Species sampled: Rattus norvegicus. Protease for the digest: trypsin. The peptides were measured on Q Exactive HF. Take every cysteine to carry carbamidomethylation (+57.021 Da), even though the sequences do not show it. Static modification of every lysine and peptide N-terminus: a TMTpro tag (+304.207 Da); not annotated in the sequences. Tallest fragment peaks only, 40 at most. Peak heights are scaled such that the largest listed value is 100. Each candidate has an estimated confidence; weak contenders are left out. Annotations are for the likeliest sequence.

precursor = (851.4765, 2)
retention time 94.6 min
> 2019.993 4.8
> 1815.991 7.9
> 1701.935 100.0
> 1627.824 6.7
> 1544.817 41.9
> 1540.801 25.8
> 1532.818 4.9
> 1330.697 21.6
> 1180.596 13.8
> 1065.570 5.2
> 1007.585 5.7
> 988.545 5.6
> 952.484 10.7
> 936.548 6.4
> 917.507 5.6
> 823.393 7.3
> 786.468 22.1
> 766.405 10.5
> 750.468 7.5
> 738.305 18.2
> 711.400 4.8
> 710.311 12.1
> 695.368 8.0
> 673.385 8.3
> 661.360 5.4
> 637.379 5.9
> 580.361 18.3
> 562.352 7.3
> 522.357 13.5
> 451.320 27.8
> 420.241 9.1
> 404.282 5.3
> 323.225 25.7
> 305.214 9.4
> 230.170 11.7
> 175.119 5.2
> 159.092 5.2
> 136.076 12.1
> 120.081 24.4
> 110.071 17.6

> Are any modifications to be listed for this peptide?
No, none.

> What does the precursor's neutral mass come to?
A neutral mass of 1700.938 Da follows from (m/z − 1.00728) × 2.

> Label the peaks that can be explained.
120.081	imm F
159.092	imm W
305.214	cleaved tag
420.241	b1
451.320	y1
522.357	y2
637.379	y3
695.368	b3
750.468	y4
766.405	b4
936.548	y5
952.484	b5
1007.585	y6
1065.570	b6
1180.596	b7
1701.935	parent

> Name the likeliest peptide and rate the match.
DFQAWLDAK
Confidence in the match: high

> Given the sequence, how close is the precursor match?
Calculated m/z: 851.4764; error: +0.1 ppm.

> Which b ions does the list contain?
b1, b3, b4, b5, b6 and b7.

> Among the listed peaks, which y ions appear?
y1, y2, y3, y4, y5 and y6.

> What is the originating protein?
Dystonin (Dst, A0A8I5ZQD4), residues 4950 to 4958; number of other genes with the same peptide: 1.